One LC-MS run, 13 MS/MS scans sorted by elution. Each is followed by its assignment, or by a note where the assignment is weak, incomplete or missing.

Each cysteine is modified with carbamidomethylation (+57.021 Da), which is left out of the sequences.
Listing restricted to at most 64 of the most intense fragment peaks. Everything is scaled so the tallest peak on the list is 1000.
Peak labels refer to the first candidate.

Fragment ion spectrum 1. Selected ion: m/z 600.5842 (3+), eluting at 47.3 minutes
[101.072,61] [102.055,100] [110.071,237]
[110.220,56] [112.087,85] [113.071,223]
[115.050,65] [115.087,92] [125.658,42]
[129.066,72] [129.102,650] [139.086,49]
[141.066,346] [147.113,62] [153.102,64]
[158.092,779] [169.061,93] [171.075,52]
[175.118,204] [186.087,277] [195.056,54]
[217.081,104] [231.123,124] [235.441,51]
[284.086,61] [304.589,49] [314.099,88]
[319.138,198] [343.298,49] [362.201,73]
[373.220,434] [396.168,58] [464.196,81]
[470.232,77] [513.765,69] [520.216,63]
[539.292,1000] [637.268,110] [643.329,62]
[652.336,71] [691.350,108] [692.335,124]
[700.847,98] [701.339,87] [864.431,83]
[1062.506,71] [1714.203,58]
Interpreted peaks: 175.118 y1+, 373.220 y3+, 637.268 y5+, 319.138 y5++, 186.087 b2+, 539.292 y5-H3PO4+, 864.431 y8-H3PO4+, 169.061 b2-NH3+, 284.086 b3-NH3+, 158.092 a2+, 102.055 immonium E, 110.071 immonium H, 112.087 immonium R-NH3
Candidate peptides:
  NADS[+79.9663]EIKHSTPS[+79.9663]PTR | 70%
  NADSEIKHST[+79.9663]PS[+79.9663]PTR | 10%
  NADSEIKHS[+79.9663]TPS[+79.9663]PTR | 5%
Too few site-determining ions to place the modification firmly.
Taxon: Homo sapiens | Neutral mass: 1798.731 Da

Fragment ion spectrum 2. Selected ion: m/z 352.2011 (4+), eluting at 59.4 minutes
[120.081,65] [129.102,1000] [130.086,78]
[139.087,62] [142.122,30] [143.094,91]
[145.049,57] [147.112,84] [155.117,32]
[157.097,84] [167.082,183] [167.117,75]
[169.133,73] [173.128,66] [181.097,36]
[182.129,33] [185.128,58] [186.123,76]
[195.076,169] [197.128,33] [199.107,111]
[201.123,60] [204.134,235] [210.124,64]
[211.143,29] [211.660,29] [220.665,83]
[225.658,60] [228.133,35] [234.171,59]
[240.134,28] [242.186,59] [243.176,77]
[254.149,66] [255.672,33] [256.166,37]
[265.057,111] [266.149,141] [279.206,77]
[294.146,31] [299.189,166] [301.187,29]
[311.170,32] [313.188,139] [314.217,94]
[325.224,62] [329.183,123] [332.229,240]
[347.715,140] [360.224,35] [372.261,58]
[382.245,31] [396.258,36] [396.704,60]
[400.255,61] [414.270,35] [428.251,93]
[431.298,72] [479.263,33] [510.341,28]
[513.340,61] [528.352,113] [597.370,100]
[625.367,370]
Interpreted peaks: 147.112 y1+, 204.134 y2+, 332.229 y3+, 431.298 y4+, 528.352 y5+, 396.704 y7++, 242.186 b2+, 414.270 b4+, 513.340 b5+, 129.102 y1-H2O+, 130.086 y1-NH3+, 186.123 y2-H2O+, 314.217 y3-H2O+, 256.166 y5-NH3++, 396.258 b4-H2O+, 301.187 internal KAT, 325.224 internal PVK, 382.245 internal PVKG, 400.255 internal KATV
Candidate peptides:
  LKATVTPS[+79.9663]PVKGK | 99%
Monoisotopic mass: 1404.7742 Da | Precursor mass error: +0.8 ppm | Explained intensity: 41% | Taxon: Homo sapiens | Neutral mass: 1404.775 Da

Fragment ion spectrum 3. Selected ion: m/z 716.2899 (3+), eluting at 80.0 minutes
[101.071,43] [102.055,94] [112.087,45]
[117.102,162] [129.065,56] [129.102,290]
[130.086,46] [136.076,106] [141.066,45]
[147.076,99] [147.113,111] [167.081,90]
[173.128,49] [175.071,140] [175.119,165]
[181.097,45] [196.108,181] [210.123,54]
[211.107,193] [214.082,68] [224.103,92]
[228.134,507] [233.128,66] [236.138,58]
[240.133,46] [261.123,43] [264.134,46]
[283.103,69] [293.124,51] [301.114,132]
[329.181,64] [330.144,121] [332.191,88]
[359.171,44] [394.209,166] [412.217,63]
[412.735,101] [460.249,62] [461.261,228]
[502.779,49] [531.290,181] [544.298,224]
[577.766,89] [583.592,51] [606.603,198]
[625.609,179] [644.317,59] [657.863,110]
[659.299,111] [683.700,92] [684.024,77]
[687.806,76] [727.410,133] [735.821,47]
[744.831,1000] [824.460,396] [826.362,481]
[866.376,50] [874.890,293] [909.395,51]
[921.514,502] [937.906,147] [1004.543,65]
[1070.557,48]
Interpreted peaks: 175.119 y1+, 577.766 y13++, 659.299 y14++, 687.806 y15++, 744.831 y17++, 826.362 y18++, 874.890 y19++, 175.071 b2+, 735.821 y17-H2O++, 866.376 y19-NH3++, 909.395 y20-H3PO4++, 214.082 b3-H2O+, 301.114 b4-H3PO4+, 147.076 a2+, 112.087 immonium R-NH3, 136.076 immonium Y
Candidate peptides:
  SSGS[+79.9663]PYGGGYGSGGGSGGYGSRR | 90%
Monoisotopic mass: 2145.8501 Da | Precursor mass error: -1.1 ppm | Explained intensity: 33% | Taxon: Homo sapiens | Neutral mass: 2145.848 Da

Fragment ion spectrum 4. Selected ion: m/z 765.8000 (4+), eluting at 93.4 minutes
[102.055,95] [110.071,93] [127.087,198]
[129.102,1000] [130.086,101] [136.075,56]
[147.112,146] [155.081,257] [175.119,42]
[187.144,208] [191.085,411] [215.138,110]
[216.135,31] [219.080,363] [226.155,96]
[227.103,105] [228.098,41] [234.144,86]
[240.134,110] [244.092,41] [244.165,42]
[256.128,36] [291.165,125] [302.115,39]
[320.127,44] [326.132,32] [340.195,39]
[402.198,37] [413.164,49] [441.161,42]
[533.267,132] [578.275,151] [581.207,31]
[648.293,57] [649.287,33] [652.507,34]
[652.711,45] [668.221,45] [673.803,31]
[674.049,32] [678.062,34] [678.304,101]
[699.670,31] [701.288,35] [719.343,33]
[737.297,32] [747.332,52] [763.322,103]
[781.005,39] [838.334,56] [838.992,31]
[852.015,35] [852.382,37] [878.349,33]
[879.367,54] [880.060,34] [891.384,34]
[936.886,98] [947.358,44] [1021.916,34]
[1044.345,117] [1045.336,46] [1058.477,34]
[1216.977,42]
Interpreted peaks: 147.112 y1+, 234.144 y2+, 291.165 y3+, 533.267 y5+, 648.293 y6+, 763.322 y7+, 878.349 y8+, 1045.336 y9+, 219.080 b2+, 320.127 b3+, 678.304 b7+, 129.102 y1-H2O+, 130.086 y1-NH3+, 216.135 y2-H2O+, 402.198 y4-NH3+, 947.358 y9-H3PO4+, 155.081 b2-CH4SO+, 256.128 b3-CH4SO+, 302.115 b3-H2O+, 191.085 a2+, 244.092 internal GGE, 340.195 internal KPN, 102.055 immonium E
Candidate peptides:
  M[+15.9949]ATLTSGGEKPNKDLES[+79.9663]CS[+79.9663]DDDNQGSK | 45%
  M[+15.9949]ATLTS[+79.9663]GGEKPNKDLESCS[+79.9663]DDDNQGSK | 20%
  M[+15.9949]ATLT[+79.9663]SGGEKPNKDLESCS[+79.9663]DDDNQGSK | 15%
Too few site-determining ions to place the modification firmly.
Neutral mass: 3059.171 Da

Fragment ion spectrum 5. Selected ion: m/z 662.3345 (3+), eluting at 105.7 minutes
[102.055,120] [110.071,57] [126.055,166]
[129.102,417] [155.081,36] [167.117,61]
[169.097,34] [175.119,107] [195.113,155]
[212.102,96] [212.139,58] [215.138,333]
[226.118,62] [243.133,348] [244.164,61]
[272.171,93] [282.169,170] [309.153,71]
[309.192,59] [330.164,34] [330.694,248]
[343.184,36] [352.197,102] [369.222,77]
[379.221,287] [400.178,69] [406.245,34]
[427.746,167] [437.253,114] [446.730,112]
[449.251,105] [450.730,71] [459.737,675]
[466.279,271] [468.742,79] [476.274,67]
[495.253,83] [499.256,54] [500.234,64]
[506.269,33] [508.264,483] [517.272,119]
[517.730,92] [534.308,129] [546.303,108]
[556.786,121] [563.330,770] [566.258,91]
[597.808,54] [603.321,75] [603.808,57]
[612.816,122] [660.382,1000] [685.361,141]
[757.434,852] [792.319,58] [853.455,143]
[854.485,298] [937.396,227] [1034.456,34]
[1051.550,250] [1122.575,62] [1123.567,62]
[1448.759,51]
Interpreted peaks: 175.119 y1+, 272.171 y2+, 369.222 y3+, 466.279 y4+, 563.330 y5+, 282.169 y5++, 660.382 y6+, 330.694 y6++, 757.434 y7+, 379.221 y7++, 854.485 y8+, 427.746 y8++, 476.274 y9++, 243.133 b2+, 330.164 b3+, 937.396 b9+, 1034.456 b10+, 517.730 b10++, 566.258 b11++, 352.197 y3-NH3+, 449.251 y4-NH3+, 546.303 y5-NH3+, 500.234 b5-H3PO4+, 468.742 b10-H3PO4++, 517.272 b11-H3PO4++, 215.138 a2+, 155.081 internal GP, 167.117 internal PP-CO, 195.113 internal PP, 212.102 internal GGP, 309.153 internal GGPP, 437.253 internal PKGGP, 102.055 immonium E
Candidate peptides:
  LESTS[+79.9663]PKGGPPPPPPPPPR | 75%
  LEST[+79.9663]SPKGGPPPPPPPPPR | 20%
Too few site-determining ions to place the modification firmly.
Taxon: Homo sapiens | Neutral mass: 1983.982 Da

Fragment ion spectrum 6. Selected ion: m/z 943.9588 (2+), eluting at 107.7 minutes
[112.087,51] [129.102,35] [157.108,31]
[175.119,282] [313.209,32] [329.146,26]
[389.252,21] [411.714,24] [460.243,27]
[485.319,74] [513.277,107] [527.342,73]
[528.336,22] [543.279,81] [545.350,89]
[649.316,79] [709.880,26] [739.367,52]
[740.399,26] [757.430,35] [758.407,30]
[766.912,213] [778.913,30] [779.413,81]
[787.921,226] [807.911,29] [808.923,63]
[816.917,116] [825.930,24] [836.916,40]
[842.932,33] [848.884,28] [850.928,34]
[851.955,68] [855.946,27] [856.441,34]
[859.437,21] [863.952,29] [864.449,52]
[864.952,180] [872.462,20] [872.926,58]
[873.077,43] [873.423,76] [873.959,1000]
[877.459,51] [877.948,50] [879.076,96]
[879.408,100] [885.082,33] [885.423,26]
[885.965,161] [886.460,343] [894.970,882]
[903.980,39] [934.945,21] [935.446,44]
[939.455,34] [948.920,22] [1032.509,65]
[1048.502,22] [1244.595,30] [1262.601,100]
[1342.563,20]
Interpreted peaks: 175.119 y1+, 545.350 y4+, 757.430 y6+, 836.916 y13++, 329.146 b3+, 543.279 b5+, 1342.563 b11+, 157.108 y1-H2O+, 313.209 y2-H2O+, 527.342 y4-H2O+, 740.399 y6-NH3+, 787.921 y13-H3PO4++, 885.423 y14-H2O++, 1032.509 b9-H3PO4+, 1244.595 b11-H3PO4+, 807.911 b14-H3PO4++, 894.970 precursor-H3PO4++, 934.945 precursor-H2O++, 935.446 precursor-NH3++, 112.087 immonium R-NH3
Candidate peptides:
  VDNLTYRTS[+79.9663]PDTLRR | 80%
  VDNLTYRT[+79.9663]SPDTLRR | 10%
Too few site-determining ions to place the modification firmly.
Taxon: Homo sapiens | Neutral mass: 1885.903 Da

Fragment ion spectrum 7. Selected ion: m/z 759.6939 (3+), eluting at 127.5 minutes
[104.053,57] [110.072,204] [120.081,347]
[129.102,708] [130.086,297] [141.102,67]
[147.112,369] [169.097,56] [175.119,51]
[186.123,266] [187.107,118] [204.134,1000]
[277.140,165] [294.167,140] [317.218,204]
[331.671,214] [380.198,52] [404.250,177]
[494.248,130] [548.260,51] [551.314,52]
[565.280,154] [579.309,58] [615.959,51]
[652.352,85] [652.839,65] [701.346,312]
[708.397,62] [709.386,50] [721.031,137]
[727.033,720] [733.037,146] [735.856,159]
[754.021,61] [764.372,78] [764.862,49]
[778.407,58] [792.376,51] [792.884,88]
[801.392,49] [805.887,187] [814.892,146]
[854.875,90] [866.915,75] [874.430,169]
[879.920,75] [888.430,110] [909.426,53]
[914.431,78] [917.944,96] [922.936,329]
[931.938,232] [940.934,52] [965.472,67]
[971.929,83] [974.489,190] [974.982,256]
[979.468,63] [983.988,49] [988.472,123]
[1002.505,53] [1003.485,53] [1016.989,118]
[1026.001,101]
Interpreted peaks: 147.112 y1+, 204.134 y2+, 317.218 y3+, 404.250 y4+, 551.314 y5+, 709.386 y7+, 294.167 b2+, 494.248 b4+, 565.280 b5+, 331.671 b6++, 380.198 b7++, 579.309 b10++, 701.346 b12++, 129.102 y1-H2O+, 130.086 y1-NH3+, 186.123 y2-H2O+, 187.107 y2-NH3+, 778.407 y8-H3PO4+, 277.140 b2-NH3+, 548.260 b5-NH3+, 735.856 b13-H3PO4++, 764.372 b14-H3PO4++, 814.892 b15-H3PO4++, 854.875 b15-H2O++, 888.430 b16-H3PO4++, 931.938 b17-H3PO4++, 971.929 b17-H2O++, 1016.989 b19-H3PO4++, 727.033 precursor-H3PO4+++, 754.021 precursor-NH3+++, 141.102 internal AP-CO, 169.097 internal AP, 110.072 immonium H, 120.081 immonium F
Candidate peptides:
  HRAEAPPLEREDS[+79.9663]GTFSLGK | 99%
Monoisotopic mass: 2276.0587 Da | Precursor mass error: +0.5 ppm | Explained intensity: 70% | Taxon: Homo sapiens | Neutral mass: 2276.060 Da

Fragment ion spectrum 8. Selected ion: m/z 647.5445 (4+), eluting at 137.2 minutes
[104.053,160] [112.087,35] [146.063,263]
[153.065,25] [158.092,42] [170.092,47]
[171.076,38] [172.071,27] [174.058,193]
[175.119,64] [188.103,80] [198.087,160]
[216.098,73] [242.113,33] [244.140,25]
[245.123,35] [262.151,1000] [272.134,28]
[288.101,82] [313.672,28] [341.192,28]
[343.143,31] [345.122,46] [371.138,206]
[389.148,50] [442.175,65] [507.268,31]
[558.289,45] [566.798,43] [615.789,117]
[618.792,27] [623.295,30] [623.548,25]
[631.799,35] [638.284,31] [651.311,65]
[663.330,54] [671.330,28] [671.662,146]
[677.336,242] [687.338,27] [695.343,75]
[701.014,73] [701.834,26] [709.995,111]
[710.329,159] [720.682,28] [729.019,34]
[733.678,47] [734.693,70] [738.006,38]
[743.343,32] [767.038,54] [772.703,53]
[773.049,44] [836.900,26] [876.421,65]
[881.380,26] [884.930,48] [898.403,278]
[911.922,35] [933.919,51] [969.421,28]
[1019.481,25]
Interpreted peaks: 175.119 y1+, 262.151 y2+, 638.284 y6+, 898.403 y8+, 709.995 y18+++, 733.678 y19+++, 174.058 b1+, 288.101 b2+, 389.148 b3+, 158.092 y1-NH3+, 244.140 y2-H2O+, 245.123 y2-NH3+, 881.380 y8-NH3+, 371.138 b3-H2O+, 442.175 b4-H2O+, 146.063 a1+, 188.103 internal NT-CO, 198.087 internal NT-H2O, 216.098 internal NT, 272.134 internal RD, 341.192 internal PSR, 104.053 immonium M, 112.087 immonium R-NH3, 710.329 y18+++ M+1
Candidate peptides:
  [+42.0106]-MNTAPSRPS[+79.9663]PTRRDPYGFGDSR | 60%
  [+42.0106]-MNTAPSRPSPT[+79.9663]RRDPYGFGDSR | 15%
  [+42.0106]-MNTAPS[+79.9663]RPSPTRRDPYGFGDSR | 15%
Too few site-determining ions to place the modification firmly.
Taxon: Homo sapiens | Neutral mass: 2586.149 Da

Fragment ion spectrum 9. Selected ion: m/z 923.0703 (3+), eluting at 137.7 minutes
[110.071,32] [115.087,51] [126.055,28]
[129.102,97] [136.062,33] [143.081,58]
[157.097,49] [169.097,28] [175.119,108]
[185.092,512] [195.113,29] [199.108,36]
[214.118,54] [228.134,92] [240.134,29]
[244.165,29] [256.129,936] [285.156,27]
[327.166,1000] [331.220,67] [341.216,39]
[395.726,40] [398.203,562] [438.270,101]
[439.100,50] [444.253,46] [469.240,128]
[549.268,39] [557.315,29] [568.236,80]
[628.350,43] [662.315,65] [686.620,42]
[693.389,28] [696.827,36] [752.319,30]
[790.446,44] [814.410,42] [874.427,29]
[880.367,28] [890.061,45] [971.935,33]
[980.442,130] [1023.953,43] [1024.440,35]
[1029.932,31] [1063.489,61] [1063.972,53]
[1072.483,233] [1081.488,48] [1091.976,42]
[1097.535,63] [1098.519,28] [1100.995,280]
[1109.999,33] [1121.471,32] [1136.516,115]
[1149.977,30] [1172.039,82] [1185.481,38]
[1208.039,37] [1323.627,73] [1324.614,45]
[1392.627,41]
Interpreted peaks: 175.119 y1+, 331.220 y2+, 557.315 y4+, 628.350 y5+, 814.410 y7+, 1097.535 y10+, 549.268 y10++, 1323.627 y12+, 662.315 y12++, 880.367 y16++, 1121.471 y22++, 1149.977 y23++, 185.092 b2+, 256.129 b3+, 327.166 b4+, 398.203 b5+, 469.240 b6+, 696.827 y13-H3PO4++, 980.442 y20-H3PO4++, 1023.953 y21-H3PO4++, 1072.483 y22-H3PO4++, 1100.995 y23-H3PO4++, 1136.516 y24-H3PO4++, 1172.039 y25-H3PO4++, 157.097 a2+, 228.134 a3+, 115.087 internal AA-CO, 143.081 internal AA, 169.097 internal AP, 214.118 internal AAA, 285.156 internal AAAA
Candidate peptides:
  [+42.0106]-AAAAAAGPSPGSGPGDS[+79.9663]PEGPEGEAPERR | 99%
Monoisotopic mass: 2766.1882 Da | Precursor mass error: +0.3 ppm | Explained intensity: 78% | Taxon: Homo sapiens | Neutral mass: 2766.189 Da

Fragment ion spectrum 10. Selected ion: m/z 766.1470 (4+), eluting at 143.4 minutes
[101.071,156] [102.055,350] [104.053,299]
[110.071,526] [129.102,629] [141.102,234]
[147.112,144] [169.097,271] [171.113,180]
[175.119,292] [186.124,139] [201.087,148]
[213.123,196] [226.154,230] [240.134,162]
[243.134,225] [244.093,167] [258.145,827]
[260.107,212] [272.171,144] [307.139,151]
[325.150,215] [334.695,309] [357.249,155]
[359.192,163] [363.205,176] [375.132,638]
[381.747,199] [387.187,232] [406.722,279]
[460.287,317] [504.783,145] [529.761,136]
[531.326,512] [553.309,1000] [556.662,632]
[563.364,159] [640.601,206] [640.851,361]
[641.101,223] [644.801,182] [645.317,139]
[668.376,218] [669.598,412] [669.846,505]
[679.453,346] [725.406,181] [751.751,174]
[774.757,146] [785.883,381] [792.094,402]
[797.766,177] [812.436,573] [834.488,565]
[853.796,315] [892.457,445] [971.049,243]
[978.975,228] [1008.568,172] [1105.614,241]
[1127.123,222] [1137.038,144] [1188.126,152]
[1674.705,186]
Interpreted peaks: 175.119 y1+, 460.287 y4+, 531.326 y5+, 334.695 y6++, 725.406 y7+, 363.205 y7++, 812.436 y8+, 406.722 y8++, 504.783 y10++, 1105.614 y11+, 553.309 y11++, 834.488 y16++, 556.662 y16+++, 1127.123 y22++, 751.751 y22+++, 892.457 y26+++, 258.145 b3+, 387.187 b4+, 978.975 b19++, 240.134 b3-H2O+, 359.192 a4+, 141.102 internal PA-CO, 169.097 internal PA, 171.113 internal GL, 186.124 internal KG, 243.134 internal LE, 563.364 internal PRPLV, 102.055 immonium E, 110.071 immonium H
Candidate peptides:
  SGLEPASS[+79.9663]PSKGSEPRPLVPPVSGHATIAR | 70%
  SGLEPAS[+79.9663]SPSKGSEPRPLVPPVSGHATIAR | 15%
Too few site-determining ions to place the modification firmly.
Taxon: Homo sapiens | Neutral mass: 3060.559 Da

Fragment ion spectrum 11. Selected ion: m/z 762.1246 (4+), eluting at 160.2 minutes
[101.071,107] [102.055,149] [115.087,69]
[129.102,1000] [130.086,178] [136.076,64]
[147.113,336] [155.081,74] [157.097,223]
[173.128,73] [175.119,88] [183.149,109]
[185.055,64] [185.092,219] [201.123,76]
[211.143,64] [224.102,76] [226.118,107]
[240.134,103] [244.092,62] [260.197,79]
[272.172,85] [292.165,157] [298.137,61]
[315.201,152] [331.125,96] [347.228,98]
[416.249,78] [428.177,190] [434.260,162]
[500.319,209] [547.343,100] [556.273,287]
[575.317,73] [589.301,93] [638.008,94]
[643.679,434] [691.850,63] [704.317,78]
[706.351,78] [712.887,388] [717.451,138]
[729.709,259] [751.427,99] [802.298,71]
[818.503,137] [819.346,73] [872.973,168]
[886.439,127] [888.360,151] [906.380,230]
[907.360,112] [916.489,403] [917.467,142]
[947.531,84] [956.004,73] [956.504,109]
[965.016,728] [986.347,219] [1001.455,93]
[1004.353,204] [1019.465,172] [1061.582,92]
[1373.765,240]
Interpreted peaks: 147.113 y1+, 260.197 y2+, 347.228 y3+, 434.260 y4+, 547.343 y5+, 717.451 y7+, 818.503 y8+, 947.531 y9+, 1061.582 y10+, 1373.765 y13+, 751.427 y14++, 872.973 y17++, 916.489 y18++, 965.016 y19++, 643.679 y19+++, 292.165 b2+, 802.298 b6+, 1004.353 b8+, 129.102 y1-H2O+, 130.086 y1-NH3+, 416.249 y4-H2O+, 956.004 y19-H2O++, 956.504 y19-NH3++, 589.301 b5-H3PO4+, 704.317 b6-H3PO4+, 819.346 b7-H3PO4+, 906.380 b8-H3PO4+, 986.347 b8-H2O+, 1019.465 b9-H3PO4+, 157.097 internal PS-CO, 173.128 internal SL-CO, 183.149 internal LP-CO, 185.092 internal PS, 201.123 internal SL, 211.143 internal LP, 244.092 internal NE, 331.125 internal SGGE, 428.177 internal PSGGE, 556.273 internal PSKNE, 102.055 immonium E, 136.076 immonium Y
Candidate peptides:
  KYS[+79.9663]EVDDSLPSGGEKPSKNETGLLSSIK | 99%
Monoisotopic mass: 3044.4591 Da | Precursor mass error: +3.3 ppm | Explained intensity: 73% | Taxon: Homo sapiens | Neutral mass: 3044.469 Da

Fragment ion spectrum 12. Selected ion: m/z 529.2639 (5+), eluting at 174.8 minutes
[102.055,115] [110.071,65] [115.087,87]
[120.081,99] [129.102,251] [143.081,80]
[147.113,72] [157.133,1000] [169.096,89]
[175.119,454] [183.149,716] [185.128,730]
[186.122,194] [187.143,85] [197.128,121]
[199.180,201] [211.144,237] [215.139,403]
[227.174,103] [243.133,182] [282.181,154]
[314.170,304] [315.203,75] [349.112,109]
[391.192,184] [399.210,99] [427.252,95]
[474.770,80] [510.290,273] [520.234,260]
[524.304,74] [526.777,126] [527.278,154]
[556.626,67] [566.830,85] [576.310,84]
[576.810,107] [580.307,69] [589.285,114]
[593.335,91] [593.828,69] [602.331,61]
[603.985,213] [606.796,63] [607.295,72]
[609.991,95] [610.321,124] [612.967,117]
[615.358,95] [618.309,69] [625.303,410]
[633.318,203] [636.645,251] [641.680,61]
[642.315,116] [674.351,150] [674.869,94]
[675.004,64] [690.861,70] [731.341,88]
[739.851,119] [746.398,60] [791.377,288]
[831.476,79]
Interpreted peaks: 175.119 y1+, 399.210 y3+, 625.303 y5+, 185.128 b2+, 314.170 b3+, 427.252 b4+, 524.304 b5+, 607.295 y5-H2O+, 791.377 y7-H3PO4+, 739.851 y12-H3PO4++, 157.133 a2+, 282.181 internal PLA, 527.278 internal PLAASS, 102.055 immonium E, 110.071 immonium H
Candidate peptides:
  ALELPLAASSIPRPRT[+79.9663]PS[+79.9663]PESHR | 70%
  ALELPLAAS[+79.9663]SIPRPRTPS[+79.9663]PESHR | 10%
  ALELPLAASS[+79.9663]IPRPRTPS[+79.9663]PESHR | 10%
Too few site-determining ions to place the modification firmly.
Taxon: Homo sapiens | Neutral mass: 2641.283 Da

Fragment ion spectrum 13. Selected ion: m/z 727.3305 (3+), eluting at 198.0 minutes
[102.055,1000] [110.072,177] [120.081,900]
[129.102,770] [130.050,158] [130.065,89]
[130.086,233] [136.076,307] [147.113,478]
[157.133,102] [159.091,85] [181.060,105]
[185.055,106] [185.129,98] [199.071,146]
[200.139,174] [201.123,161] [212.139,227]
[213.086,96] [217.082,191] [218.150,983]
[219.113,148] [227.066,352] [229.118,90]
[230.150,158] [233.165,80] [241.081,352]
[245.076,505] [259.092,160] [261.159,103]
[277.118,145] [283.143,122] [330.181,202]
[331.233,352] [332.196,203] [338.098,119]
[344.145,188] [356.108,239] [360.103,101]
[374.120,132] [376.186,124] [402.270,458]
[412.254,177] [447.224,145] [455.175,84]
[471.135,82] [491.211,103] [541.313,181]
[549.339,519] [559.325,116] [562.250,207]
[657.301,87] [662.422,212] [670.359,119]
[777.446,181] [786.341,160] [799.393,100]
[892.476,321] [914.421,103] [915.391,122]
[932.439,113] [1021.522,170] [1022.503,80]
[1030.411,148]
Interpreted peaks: 147.113 y1+, 218.150 y2+, 331.233 y3+, 402.270 y4+, 549.339 y5+, 662.422 y6+, 777.446 y7+, 892.476 y8+, 1021.522 y9+, 230.150 b2+, 657.301 b5+, 786.341 b6+, 915.391 b7+, 1030.411 b8+, 129.102 y1-H2O+, 130.086 y1-NH3+, 200.139 y2-H2O+, 201.123 y2-NH3+, 212.139 b2-H2O+, 412.254 b4-H3PO4+, 559.325 b5-H3PO4+, 932.439 b8-H3PO4+, 157.133 internal AI-CO, 185.129 internal AI, 217.082 internal ED-CO, 219.113 internal FA, 227.066 internal ED-H2O, 229.118 internal DL, 233.165 internal LF-CO, 241.081 internal EE-H2O, 245.076 internal ED, 259.092 internal EE, 261.159 internal LF, 277.118 internal FE, 332.196 internal LFA, 344.145 internal DDL, 356.108 internal EED-H2O, 360.103 internal EDD, 374.120 internal EED, 376.186 internal DLF, 447.224 internal DLFA, 491.211 internal DDLF, 102.055 immonium E, 120.081 immonium F
Candidate peptides:
  KTS[+79.9663]LFEEDEEDDLFAIAK | 90%
  KT[+79.9663]SLFEEDEEDDLFAIAK | 5%
Too few site-determining ions to place the modification firmly.
Monoisotopic mass: 2178.9610 Da | Precursor mass error: +4.0 ppm | Explained intensity: 82% | Taxon: Homo sapiens | Neutral mass: 2178.970 Da

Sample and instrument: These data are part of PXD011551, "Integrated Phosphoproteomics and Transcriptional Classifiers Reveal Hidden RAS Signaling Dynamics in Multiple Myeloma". Sample species: Homo sapiens. Recorded for this sample: health: multiple myeloma; strain: AMO-1; extract: phosphopeptide enrichment (Fe3+-IMAC). The enzyme used for digestion was trypsin. Recorded with HCD fragmentation (instrument: Q Exactive Plus).